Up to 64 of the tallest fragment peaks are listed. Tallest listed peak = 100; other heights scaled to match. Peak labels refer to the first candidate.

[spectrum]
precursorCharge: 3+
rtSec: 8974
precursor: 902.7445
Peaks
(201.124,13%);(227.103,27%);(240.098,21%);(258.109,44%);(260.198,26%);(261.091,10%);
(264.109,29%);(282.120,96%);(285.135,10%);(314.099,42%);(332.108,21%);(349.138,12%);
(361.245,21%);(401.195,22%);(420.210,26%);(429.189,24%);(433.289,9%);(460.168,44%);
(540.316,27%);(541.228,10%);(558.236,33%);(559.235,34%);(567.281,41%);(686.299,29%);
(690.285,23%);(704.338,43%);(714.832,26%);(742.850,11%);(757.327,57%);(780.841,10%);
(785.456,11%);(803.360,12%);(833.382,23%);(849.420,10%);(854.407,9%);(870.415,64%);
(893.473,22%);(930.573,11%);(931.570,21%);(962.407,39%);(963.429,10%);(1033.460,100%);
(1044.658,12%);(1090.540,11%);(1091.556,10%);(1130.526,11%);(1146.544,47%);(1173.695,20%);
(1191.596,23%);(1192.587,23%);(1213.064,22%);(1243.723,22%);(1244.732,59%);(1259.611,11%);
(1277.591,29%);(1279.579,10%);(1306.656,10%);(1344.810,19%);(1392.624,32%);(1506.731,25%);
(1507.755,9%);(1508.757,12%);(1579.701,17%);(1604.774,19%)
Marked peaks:
420.21  y4
567.28  y5
704.34  y6
833.38  y7
1033.46  y9
1146.54  y10
1277.59  y11
1392.62  y12
282.12  b3
429.19  b4
558.24  b5
686.30  b6
757.33  b7
870.42  b8
714.83  b13^2
780.84  y14-H2O^2
1130.53  y20-NH3^2
264.11  b3-H2O
401.20  a4
240.10  EQ-H2O internal
258.11  EQ internal
285.14  HF internal
559.24  b5 13C
Shortlist:
1) SGHFEQAIKEGEDMIAEEHFGSEK via the M+1 peak (0.90)
Matched intensity: 52%
Bonds covered: 14 of 23
Neutral mass: 2705.212 Da (M+1 peak)
Stretches of unproven order: S1-H3, K9-E12, A16-E17, G21-K24

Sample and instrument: Source organism: Homo sapiens. enzyme=trypsin. Fragmentation: HCD.